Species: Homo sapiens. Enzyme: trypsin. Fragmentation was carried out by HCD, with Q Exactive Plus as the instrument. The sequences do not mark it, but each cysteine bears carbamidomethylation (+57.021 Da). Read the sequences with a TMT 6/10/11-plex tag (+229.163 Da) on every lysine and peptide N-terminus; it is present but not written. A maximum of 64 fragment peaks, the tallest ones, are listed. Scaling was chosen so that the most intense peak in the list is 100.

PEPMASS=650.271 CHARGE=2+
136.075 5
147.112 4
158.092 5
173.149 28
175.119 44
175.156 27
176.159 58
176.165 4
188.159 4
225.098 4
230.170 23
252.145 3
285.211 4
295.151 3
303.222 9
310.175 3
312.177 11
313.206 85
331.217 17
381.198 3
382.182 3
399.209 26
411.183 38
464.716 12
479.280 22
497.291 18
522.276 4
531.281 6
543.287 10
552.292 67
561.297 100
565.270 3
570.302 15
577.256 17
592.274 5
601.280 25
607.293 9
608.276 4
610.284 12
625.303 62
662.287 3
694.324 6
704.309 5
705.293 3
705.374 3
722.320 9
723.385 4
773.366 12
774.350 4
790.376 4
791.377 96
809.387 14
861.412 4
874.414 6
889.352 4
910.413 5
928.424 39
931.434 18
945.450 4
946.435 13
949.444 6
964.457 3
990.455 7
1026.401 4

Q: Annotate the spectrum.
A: y1 +R = 175.119, y2 +H = 312.177, y3 +S = 399.209, y5 +PE = 625.303, y7 +PS[+79.9663] = 889.352, b1 +T[+79.9663] = 411.183, y1-NH3 = 158.092, y2-NH3 = 295.151, y3-H2O = 381.198, y3-NH3 = 382.182, y5-H2O = 607.293, y5-NH3 = 608.276, y6-H3PO4 = 694.324, y7-H3PO4 = 791.377, b3-H3PO4 = 577.256, precursor-H3PO4²⁺ = 601.280, whole tag = 230.170

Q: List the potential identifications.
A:
  T[+79.9663]PS[+79.9663]PESHR (99%)

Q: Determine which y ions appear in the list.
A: y1, y2, y3, y5 and y7.

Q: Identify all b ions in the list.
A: b1.

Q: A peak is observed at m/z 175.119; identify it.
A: The ion observed at m/z 175.119 is y1. It represents the last residue (R), charge 1+.